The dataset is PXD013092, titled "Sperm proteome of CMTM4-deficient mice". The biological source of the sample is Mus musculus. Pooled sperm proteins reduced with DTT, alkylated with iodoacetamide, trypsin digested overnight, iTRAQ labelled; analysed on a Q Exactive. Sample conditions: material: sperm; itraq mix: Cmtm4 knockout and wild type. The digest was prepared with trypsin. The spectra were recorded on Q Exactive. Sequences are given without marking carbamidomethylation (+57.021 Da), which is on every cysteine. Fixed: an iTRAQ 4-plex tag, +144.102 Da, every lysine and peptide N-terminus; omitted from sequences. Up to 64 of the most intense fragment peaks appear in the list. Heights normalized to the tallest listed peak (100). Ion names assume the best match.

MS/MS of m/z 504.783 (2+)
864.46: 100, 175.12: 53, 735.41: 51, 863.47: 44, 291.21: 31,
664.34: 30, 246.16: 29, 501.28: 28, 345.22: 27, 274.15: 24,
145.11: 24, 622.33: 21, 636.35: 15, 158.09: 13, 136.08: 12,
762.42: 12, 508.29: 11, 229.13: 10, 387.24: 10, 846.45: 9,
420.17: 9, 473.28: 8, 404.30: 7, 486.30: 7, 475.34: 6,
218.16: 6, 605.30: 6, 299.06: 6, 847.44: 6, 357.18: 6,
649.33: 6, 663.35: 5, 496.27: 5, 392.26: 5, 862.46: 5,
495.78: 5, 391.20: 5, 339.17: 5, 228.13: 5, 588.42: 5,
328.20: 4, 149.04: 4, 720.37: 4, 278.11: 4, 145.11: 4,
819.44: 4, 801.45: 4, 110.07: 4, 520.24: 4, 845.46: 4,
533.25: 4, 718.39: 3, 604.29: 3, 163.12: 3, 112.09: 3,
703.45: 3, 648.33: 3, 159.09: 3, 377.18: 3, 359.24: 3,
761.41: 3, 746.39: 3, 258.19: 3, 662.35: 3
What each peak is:
- 175.12: y1
- 246.16: y2
- 345.22: y3
- 508.29: y4
- 622.33: y5
- 735.41: y6
- 274.15: b1
- 387.24: b2
- 501.28: b3
- 664.34: b4
- 158.09: y1-NH3
- 229.13: y2-NH3
- 328.20: y3-NH3
- 605.30: y5-NH3
- 718.39: y6-NH3
- 746.39: b5-NH3
- 359.24: a2
- 473.28: a3
- 636.35: a4
- 495.78: parent-H2O^2+
- 496.27: parent-NH3^2+
- 228.13: internal LN
- 278.11: internal NY
- 377.18: internal NYV
- 391.20: internal LNY
- 112.09: immonium R-NH3
- 136.08: immonium Y
- 145.11: cleaved tag
Possible peptides:
#1 ELNYVAR, almost certain
PTMs: only the fixed ones | Chemical formula: C42[13C]3H73N12[15N]O13 | Calculated monoisotopic mass: 1007.5522 Da | Explained intensity: 55% | Bond coverage: 6 of 6 | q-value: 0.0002 | From protein: Bis(5'-nucleosyl)-tetraphosphatase [asymmetrical] (Nudt2, P56380) | Position in protein: 79-85 | Organism: Mus musculus | Observed mass: 1007.551 Da | Order taken from the database: none